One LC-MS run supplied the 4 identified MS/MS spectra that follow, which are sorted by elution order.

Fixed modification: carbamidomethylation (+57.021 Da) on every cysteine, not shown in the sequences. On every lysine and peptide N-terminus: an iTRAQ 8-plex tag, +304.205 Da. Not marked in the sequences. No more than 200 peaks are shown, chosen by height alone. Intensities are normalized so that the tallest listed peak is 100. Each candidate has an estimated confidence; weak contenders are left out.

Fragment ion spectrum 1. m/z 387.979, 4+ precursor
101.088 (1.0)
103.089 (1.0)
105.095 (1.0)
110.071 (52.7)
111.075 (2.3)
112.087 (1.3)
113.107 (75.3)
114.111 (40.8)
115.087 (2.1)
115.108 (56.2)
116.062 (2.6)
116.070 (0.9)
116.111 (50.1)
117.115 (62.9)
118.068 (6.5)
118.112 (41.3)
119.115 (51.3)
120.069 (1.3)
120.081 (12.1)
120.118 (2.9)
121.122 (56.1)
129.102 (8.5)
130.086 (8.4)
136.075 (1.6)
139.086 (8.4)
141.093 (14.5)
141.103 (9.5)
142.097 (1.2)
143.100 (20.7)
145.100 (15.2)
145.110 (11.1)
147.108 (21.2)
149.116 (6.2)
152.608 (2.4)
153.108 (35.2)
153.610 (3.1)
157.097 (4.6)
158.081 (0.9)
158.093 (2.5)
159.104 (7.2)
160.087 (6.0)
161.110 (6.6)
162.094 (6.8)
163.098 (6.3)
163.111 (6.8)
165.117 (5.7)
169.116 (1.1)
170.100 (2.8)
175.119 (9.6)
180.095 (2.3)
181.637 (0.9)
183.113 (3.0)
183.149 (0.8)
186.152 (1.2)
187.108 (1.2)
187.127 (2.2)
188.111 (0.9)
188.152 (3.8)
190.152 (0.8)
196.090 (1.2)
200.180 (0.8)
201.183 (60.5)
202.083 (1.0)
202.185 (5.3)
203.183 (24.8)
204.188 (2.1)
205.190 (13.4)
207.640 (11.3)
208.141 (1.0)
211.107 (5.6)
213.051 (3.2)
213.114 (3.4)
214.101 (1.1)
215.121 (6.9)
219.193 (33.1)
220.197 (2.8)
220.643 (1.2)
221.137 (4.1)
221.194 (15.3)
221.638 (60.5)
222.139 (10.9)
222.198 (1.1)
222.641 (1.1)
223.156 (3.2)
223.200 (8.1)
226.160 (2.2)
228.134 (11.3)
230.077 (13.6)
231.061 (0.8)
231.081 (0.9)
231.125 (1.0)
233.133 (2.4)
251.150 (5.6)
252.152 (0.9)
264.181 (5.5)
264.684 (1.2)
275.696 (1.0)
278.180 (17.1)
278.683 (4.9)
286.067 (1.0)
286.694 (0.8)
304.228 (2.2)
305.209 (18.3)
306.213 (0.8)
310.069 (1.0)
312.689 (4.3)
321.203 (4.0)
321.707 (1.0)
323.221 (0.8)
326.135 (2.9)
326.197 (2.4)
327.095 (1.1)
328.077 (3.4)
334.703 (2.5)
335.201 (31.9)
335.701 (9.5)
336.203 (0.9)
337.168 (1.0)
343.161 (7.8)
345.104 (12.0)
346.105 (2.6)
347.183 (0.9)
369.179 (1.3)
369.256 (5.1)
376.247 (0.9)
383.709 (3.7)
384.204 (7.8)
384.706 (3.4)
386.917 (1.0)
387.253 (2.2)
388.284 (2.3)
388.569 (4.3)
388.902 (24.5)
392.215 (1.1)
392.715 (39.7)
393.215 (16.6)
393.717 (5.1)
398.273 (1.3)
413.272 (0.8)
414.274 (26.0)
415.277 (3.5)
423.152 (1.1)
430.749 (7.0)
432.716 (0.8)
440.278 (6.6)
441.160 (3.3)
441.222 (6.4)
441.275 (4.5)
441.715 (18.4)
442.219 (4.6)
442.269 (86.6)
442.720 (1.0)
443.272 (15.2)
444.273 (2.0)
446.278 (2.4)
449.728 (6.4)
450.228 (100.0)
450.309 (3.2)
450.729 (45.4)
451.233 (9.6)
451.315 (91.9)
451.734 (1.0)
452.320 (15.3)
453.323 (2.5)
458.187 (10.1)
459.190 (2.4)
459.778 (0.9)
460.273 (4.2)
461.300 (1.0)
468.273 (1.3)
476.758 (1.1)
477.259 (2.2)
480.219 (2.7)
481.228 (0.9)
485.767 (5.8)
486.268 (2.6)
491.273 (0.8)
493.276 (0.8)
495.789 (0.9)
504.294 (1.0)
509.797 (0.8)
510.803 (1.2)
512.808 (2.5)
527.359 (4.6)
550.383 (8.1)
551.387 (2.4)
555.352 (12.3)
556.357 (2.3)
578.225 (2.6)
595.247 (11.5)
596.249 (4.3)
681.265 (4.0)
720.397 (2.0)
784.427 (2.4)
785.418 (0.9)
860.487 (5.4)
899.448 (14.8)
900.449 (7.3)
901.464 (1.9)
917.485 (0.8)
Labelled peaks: b5^2 = 450.228, y1 = 451.315, b1 = 442.269, tag reporter = 113.107, tag reporter = 117.115, b1^2 = 221.638, tag reporter = 115.108, tag reporter = 121.122, immonium H = 110.071, tag reporter = 119.115, tag reporter = 116.111, b5^2 iso1 = 450.729, tag reporter = 118.112, tag reporter = 114.111, b4^2 = 392.715, b3^2 = 335.201, a1 = 414.274, b5-NH3^2 = 441.715, tag ion = 305.209, b2^2 = 278.180, b4^2 iso1 = 393.215, y1 iso1 = 452.320, b1 iso1 = 443.272, b5 = 899.448, internal ND = 230.077, b2 = 555.352, internal NDD = 345.104, internal LN = 228.134, b1^2 iso1 = 222.139, internal LNDD = 458.187, b5^2 iso2 = 451.233, b3^2 iso1 = 335.701, y2 = 550.383, internal LND = 343.161, b4-NH3^2 = 384.204, b5 iso1 = 900.449, b5-H2O^2 = 441.222, b4^2 iso2 = 393.717, b2^2 iso1 = 278.683, b5-NH3^2 iso1 = 442.219, a2 = 527.359, b4-H2O^2 = 383.709, a1 iso1 = 415.277, b4-NH3^2 iso1 = 384.706, tag reporter = 120.118, internal NDD iso1 = 346.105, y1 iso2 = 453.323, b4 = 784.427, b3-H2O^2 = 326.197, y2 iso1 = 551.387, internal LNDD iso1 = 459.190, immonium H iso1 = 111.075, b2 iso1 = 556.357, y1^2 = 226.160, b1 iso2 = 444.273, b1^2 iso2 = 222.641, b5-NH3^2 iso2 = 442.720, b5^2 iso3 = 451.734, y2^2 = 275.696, internal ND-CO = 202.083, b3^2 iso2 = 336.203, internal ND iso1 = 231.081, tag ion iso1 = 306.213, internal DD = 231.061
Match: HLNDDVVK as its M+1 isotope
Estimated confidence: confident, 99%
Runners-up: -
Matched intensity: 65%

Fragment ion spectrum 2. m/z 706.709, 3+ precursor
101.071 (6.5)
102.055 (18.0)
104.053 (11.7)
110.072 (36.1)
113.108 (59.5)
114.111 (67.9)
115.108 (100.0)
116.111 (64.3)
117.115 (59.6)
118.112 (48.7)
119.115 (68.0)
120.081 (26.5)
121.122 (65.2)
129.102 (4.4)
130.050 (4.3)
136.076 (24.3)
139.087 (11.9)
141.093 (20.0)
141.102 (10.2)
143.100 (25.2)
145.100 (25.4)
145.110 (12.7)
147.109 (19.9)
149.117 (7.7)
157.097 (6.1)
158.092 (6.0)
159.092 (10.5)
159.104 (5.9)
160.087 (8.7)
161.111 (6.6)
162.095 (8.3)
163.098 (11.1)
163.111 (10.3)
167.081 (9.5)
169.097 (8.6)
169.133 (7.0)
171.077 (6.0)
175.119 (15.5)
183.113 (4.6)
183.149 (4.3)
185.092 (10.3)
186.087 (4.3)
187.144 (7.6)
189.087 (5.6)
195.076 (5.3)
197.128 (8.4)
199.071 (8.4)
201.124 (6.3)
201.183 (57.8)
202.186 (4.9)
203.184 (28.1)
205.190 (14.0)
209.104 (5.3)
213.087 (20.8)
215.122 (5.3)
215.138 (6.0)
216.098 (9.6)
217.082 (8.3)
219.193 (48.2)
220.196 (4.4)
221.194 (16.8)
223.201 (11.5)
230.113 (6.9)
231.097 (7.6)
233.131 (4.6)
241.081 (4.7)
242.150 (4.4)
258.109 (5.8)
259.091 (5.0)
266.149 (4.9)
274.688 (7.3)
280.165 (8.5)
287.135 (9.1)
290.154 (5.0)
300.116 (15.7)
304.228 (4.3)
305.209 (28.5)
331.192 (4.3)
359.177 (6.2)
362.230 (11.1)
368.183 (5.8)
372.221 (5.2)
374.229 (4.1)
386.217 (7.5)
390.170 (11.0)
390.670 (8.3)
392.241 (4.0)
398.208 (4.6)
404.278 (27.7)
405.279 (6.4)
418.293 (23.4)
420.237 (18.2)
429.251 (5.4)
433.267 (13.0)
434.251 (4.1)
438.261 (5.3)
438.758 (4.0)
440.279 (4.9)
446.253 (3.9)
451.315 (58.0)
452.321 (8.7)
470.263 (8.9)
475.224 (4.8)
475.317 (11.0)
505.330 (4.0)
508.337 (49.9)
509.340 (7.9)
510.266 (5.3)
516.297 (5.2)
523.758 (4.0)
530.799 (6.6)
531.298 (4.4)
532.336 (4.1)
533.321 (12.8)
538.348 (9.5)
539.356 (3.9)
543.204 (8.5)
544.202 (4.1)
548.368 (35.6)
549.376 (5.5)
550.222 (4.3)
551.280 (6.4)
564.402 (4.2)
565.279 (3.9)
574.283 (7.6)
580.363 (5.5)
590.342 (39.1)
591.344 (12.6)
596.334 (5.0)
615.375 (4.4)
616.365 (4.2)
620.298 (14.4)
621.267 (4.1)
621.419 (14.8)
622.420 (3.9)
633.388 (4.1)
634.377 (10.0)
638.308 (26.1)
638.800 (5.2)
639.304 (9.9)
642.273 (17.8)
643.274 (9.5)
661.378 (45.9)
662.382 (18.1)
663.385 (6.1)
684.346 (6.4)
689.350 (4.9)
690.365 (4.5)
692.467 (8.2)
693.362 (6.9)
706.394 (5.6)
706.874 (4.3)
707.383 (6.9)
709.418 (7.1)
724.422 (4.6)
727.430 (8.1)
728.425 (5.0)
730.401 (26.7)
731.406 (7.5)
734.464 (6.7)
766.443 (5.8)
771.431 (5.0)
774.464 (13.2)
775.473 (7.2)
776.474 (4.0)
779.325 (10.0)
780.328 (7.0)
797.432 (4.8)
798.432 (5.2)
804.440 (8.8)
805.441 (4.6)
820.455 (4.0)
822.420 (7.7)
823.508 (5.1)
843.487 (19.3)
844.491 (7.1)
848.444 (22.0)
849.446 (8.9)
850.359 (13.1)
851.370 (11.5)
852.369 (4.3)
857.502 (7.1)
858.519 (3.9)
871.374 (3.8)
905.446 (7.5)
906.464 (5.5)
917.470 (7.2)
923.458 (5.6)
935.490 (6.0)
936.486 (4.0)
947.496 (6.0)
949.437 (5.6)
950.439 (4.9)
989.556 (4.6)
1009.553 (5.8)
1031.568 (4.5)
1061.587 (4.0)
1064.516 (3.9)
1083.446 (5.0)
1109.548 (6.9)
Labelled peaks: tag reporter = 115.108, tag reporter = 119.115, tag reporter = 114.111, tag reporter = 121.122, tag reporter = 116.111, tag reporter = 117.115, tag reporter = 113.108, y1 = 451.315, y2 = 508.337, tag reporter = 118.112, tag ion = 305.209, b3 = 638.308, b5 = 848.444, b1 = 420.237, immonium E = 102.055, y3 = 621.419, b3-H2O = 620.298, immonium M = 104.053, b5 iso1 = 849.446, y1 iso1 = 452.321, y2 iso1 = 509.340, b6-H2O = 917.470, b2 = 551.280, a5 = 820.455, a1 = 392.241, y3 iso1 = 622.420, b7 = 1064.516
Match: DMSPLSETEMALGK as its M+1 isotope
Estimated confidence: confident, 99%
Runners-up: -
Matched intensity: 34%

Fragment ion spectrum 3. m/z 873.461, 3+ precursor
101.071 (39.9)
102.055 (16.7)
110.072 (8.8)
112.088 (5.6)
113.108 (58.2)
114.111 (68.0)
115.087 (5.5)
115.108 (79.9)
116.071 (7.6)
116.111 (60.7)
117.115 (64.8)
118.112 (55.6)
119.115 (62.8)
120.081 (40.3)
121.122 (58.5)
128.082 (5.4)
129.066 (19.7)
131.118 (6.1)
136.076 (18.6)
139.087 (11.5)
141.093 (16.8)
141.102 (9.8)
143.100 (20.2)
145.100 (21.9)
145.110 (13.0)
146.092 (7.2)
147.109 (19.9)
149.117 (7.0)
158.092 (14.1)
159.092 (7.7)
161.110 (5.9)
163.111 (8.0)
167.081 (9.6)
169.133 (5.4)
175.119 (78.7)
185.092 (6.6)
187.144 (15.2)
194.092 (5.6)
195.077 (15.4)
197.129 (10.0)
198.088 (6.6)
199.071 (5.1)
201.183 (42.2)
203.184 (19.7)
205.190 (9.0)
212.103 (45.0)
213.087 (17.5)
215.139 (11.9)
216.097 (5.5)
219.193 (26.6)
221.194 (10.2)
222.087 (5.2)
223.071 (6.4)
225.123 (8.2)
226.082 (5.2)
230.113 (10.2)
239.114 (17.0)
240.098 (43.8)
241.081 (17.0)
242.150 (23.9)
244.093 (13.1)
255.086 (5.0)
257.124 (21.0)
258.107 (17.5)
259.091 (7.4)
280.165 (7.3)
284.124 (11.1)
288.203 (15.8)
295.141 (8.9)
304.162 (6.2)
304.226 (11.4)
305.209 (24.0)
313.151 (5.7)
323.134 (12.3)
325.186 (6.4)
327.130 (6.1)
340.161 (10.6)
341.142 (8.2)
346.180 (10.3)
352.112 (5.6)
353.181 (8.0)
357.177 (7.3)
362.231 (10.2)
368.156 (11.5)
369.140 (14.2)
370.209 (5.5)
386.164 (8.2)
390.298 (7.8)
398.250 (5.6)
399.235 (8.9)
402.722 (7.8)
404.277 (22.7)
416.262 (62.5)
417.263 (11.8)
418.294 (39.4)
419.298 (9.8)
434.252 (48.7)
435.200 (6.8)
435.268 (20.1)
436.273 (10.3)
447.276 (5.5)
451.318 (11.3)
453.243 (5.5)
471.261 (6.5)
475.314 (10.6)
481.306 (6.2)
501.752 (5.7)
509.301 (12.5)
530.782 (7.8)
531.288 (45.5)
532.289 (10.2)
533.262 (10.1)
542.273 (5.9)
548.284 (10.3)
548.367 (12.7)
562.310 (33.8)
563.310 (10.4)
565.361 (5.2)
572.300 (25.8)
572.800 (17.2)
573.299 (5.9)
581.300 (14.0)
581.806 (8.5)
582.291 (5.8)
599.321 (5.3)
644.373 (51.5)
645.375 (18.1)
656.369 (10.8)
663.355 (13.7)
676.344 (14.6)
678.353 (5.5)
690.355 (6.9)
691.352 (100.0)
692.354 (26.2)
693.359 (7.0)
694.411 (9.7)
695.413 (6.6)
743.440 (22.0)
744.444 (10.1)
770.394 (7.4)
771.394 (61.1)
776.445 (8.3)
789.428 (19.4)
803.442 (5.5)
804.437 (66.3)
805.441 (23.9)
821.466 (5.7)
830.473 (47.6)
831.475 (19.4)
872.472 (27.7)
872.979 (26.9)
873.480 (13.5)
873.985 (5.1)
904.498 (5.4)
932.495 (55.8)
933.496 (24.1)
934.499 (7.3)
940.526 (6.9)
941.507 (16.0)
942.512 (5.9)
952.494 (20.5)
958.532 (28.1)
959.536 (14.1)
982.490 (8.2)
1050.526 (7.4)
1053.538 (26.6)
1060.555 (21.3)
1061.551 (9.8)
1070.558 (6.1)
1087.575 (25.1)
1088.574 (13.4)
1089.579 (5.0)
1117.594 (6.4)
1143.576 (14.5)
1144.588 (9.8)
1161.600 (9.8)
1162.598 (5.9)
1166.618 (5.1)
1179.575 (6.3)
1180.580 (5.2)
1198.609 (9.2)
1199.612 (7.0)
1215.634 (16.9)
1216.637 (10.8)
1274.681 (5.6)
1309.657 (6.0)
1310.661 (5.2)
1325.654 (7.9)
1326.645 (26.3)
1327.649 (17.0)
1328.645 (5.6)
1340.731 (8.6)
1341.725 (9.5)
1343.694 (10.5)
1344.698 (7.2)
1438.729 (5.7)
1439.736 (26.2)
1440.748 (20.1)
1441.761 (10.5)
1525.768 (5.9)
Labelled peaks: b3 = 691.352, tag reporter = 115.108, y1 = 175.119, tag reporter = 114.111, b4 = 804.437, tag reporter = 117.115, tag reporter = 119.115, y3 = 416.262, tag reporter = 116.111, tag reporter = 121.122, tag reporter = 113.108, b5 = 932.495, tag reporter = 118.112, y5 = 644.373, b1 = 434.252, y7 = 830.473, y4 = 531.288, internal QT-H2O = 212.103, internal QE-H2O = 240.098, immonium Q = 101.071, b2 = 562.310, y8 = 958.532, b3 iso1 = 692.354, y12-NH3 = 1439.736, y9 = 1087.575, b5 iso1 = 933.496, internal LQ = 242.150, b4 iso1 = 805.441, y6 = 743.440, b6 = 1060.555, internal QQ = 257.124, y12-NH3 iso1 = 1440.748, y7 iso1 = 831.475, y5 iso1 = 645.375, internal QE = 258.107, y10 = 1215.634, immonium E = 102.055, y8-NH3 = 941.507, y2 = 288.203, internal TL-CO = 187.144, y8 iso1 = 959.536, y1-NH3 = 158.092, a3 = 663.355, y9 iso1 = 1088.574, internal DQ = 244.093, internal TL = 215.139, y3 iso1 = 417.263, internal QQE-H2O = 368.156, y10 iso1 = 1216.637, y12-NH3 iso2 = 1441.761, y11 = 1343.694, b2 iso1 = 563.310, y4 iso1 = 532.289, internal QT = 230.113, y6 iso1 = 744.444, internal TL-H2O = 197.129, b6 iso1 = 1061.551, b7 = 1161.600, y10-NH3 = 1198.609, y3-NH3 = 399.235, a4 = 776.445, internal QQE = 386.164, b5 iso2 = 934.499, internal LDQ = 357.177, y11 iso1 = 1344.698, y10-NH3 iso1 = 1199.612, b3 iso2 = 693.359, y8-H2O = 940.526, internal QS-H2O = 198.088, y8-NH3^2 = 471.261, y8-NH3 iso1 = 942.512, b7 iso1 = 1162.598, b8 = 1274.681, immonium R-NH3 = 112.088, y3-H2O = 398.250, internal LQQ = 370.209, internal QS = 216.097, a5 = 904.498, y10-H2O^2 = 599.321, y9 iso2 = 1089.579
Match: EQELQQTLQQEQSVLDQLR as its M+1 isotope
Estimated confidence: confident, 99%
Runners-up: -
Matched intensity: 58%

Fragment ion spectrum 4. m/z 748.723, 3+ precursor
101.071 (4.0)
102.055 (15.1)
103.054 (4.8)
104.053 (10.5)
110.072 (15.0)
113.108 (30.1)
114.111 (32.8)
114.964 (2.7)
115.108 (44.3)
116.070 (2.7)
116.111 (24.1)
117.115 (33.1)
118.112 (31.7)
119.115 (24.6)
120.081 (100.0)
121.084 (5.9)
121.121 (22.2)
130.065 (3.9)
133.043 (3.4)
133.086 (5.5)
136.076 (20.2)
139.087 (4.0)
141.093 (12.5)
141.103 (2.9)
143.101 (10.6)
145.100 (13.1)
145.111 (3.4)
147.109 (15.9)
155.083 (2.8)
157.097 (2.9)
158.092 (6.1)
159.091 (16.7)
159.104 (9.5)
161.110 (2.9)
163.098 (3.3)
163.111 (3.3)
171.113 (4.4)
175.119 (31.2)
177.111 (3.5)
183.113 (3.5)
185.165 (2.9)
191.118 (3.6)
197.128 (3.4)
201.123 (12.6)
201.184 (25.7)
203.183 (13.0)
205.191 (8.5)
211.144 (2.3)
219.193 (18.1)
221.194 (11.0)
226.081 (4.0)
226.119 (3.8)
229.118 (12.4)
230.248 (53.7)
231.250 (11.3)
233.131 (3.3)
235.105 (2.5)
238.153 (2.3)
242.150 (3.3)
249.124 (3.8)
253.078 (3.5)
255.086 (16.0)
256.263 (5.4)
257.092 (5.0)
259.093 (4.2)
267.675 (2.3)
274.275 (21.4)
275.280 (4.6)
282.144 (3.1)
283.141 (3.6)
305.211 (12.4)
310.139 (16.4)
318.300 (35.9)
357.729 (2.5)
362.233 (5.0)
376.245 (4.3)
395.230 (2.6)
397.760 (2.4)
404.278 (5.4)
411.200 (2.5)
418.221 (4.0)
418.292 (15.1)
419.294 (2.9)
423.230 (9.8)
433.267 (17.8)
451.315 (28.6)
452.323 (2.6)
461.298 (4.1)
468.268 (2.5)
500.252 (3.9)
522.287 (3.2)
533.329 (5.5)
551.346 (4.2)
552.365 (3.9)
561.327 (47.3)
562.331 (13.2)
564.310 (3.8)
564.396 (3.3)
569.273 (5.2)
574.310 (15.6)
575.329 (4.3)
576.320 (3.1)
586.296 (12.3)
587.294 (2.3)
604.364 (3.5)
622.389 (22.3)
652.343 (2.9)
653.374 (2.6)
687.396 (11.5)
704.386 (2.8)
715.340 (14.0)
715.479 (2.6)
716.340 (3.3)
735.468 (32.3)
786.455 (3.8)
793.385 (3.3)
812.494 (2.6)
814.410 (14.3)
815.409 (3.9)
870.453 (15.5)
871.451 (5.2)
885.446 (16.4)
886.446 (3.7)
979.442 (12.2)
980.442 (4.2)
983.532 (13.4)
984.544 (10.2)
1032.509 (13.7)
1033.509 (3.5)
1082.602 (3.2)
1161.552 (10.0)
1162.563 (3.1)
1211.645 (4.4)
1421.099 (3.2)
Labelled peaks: b2 = 561.327, tag reporter = 115.108, tag reporter = 117.115, tag reporter = 114.111, tag reporter = 118.112, y1 = 175.119, tag reporter = 113.108, tag reporter = 119.115, tag reporter = 116.111, tag reporter = 121.121, immonium Y = 136.076, b1 = 433.267, internal PPD = 310.139, y7 = 885.446, b5 = 870.453, immonium E = 102.055, y6 = 814.410, y5 = 715.340, y8 = 1032.509, b6 = 983.532, b2 iso1 = 562.331, tag ion = 305.211, y4 = 586.296, y9 = 1161.552, y3 = 423.230, y1-NH3 = 158.092, a2 = 533.329, y4-NH3 = 569.273, b5 iso1 = 871.451, b8 = 1211.645, immonium Q = 101.071, y6 iso1 = 815.409, y7 iso1 = 886.446, y8 iso1 = 1033.509, y5 iso1 = 716.340, y13^2 = 793.385, b7 = 1082.602, internal PPDLV = 522.287, y9 iso1 = 1162.563, y4 iso1 = 587.294
Match: QQPPDLVEFAVEYFTR as its M+1 isotope
Estimated confidence: confident, 99%
Runners-up: -
Matched intensity: 42%

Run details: Organism(s): Homo sapiens. Recorded for this sample: material: uterosacral ligament connective tissue. Proteins were proteolysed with trypsin. Instrument = Q Exactive.